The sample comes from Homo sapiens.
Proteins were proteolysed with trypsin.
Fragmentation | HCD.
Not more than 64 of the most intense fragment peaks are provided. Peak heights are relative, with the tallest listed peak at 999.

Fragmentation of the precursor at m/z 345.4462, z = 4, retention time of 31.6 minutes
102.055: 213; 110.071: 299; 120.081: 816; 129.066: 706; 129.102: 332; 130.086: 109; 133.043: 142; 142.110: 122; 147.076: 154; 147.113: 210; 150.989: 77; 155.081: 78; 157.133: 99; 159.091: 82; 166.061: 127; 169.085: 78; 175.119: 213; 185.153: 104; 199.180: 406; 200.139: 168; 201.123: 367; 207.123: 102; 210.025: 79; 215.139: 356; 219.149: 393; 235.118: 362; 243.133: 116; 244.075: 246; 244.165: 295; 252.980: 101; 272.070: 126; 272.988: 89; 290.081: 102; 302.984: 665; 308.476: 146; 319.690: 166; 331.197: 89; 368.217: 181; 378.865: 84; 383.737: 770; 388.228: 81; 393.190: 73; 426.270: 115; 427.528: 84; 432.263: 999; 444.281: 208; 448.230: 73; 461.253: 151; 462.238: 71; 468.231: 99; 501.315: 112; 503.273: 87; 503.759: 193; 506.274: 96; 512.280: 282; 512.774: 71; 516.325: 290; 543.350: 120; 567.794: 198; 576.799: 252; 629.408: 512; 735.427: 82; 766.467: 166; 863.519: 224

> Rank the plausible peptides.
LLEC[+57.0215]PHLNVRK
Estimated confidence: 0.99

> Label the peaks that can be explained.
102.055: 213 [Imm-E]; 110.071: 299 [Imm-H]; 120.081: 816 [n/a]; 129.066: 706 [n/a]; 129.102: 332 [y1-H2O]; 130.086: 109 [y1-NH3]; 133.043: 142 [Imm-C(cam)]; 142.110: 122 [n/a]; 147.076: 154 [n/a]; 147.113: 210 [y1]; 150.989: 77 [n/a]; 155.081: 78 [n/a]; 157.133: 99 [n/a]; 159.091: 82 [n/a]; 166.061: 127 [n/a]; 169.085: 78 [n/a]; 175.119: 213 [n/a]; 185.153: 104 [n/a]; 199.180: 406 [a2]; 200.139: 168 [n/a]; 201.123: 367 [n/a]; 207.123: 102 [n/a]; 210.025: 79 [n/a]; 215.139: 356 [n/a]; 219.149: 393 [n/a]; 235.118: 362 [n/a]; 243.133: 116 [n/a]; 244.075: 246 [n/a]; 244.165: 295 [n/a]; 252.980: 101 [n/a]; 272.070: 126 [n/a]; 272.988: 89 [n/a]; 290.081: 102 [n/a]; 302.984: 665 [n/a]; 308.476: 146 [n/a]; 319.690: 166 [n/a]; 331.197: 89 [n/a]; 368.217: 181 [n/a]; 378.865: 84 [n/a]; 383.737: 770 [y6++]; 388.228: 81 [n/a]; 393.190: 73 [n/a]; 426.270: 115 [n/a]; 427.528: 84 [n/a]; 432.263: 999 [y7++]; 444.281: 208 [n/a]; 448.230: 73 [n/a]; 461.253: 151 [n/a]; 462.238: 71 [n/a]; 468.231: 99 [n/a]; 501.315: 112 [n/a]; 503.273: 87 [n/a]; 503.759: 193 [n/a]; 506.274: 96 [n/a]; 512.280: 282 [y8++]; 512.774: 71 [n/a]; 516.325: 290 [y4]; 543.350: 120 [n/a]; 567.794: 198 [y9-H2O++]; 576.799: 252 [y9++]; 629.408: 512 [y5]; 735.427: 82 [n/a]; 766.467: 166 [y6]; 863.519: 224 [y7]

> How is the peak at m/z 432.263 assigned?
Assignment for m/z 432.263: y7++, i.e. the last 7 residues (PHLNVRK), charge 2+.